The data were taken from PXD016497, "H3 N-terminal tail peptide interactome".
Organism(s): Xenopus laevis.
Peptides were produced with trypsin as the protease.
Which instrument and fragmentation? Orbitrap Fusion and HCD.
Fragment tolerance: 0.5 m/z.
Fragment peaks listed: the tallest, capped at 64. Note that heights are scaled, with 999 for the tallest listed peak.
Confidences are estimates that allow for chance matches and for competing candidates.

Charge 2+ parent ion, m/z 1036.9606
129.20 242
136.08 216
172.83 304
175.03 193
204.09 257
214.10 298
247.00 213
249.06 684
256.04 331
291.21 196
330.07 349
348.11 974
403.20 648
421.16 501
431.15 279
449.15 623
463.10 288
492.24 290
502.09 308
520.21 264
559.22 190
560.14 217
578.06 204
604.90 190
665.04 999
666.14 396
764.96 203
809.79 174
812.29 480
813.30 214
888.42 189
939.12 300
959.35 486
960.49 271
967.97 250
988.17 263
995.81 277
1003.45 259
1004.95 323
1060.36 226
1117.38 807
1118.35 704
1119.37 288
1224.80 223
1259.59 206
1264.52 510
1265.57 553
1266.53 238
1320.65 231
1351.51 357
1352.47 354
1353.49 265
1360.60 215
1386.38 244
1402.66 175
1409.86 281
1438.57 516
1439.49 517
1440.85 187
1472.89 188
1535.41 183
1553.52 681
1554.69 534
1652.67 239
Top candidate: TATM(+15.99)VDSSFGTFFSETGSGK
Confidence: secure, 99%
Also possible: none found
Intensity explained: 60%
Precursor neutral mass: 2071.907 Da
Peak annotations: 665.04 (y7) | 348.11 (y4) | 1117.38 (y11) | 1118.35 (y11 iso1) | 1553.52 (y15) | 449.15 (y5) | 1554.69 (y15 iso1) | 1439.49 (y14 iso1) | 1438.57 (y14) | 1264.52 (y12) | 421.16 (b4) | 959.35 (y9) | 812.29 (y8) | 666.14 (y7 iso1) | 1351.51 (y13) | 1352.47 (y13 iso1) | 330.07 (y4-H2O) | 256.04 (b3-H2O) | 502.09 (b5-H2O) | 492.24 (a5) | 431.15 (y5-H2O) | 960.49 (y9 iso1) | 520.21 (b5) | 204.09 (y2) | 1652.67 (y16) | 1060.36 (y10) | 560.14 (y6-H2O) | 813.30 (y8 iso1) | 578.06 (y6) | 291.21 (y3) | 559.22 (y11++)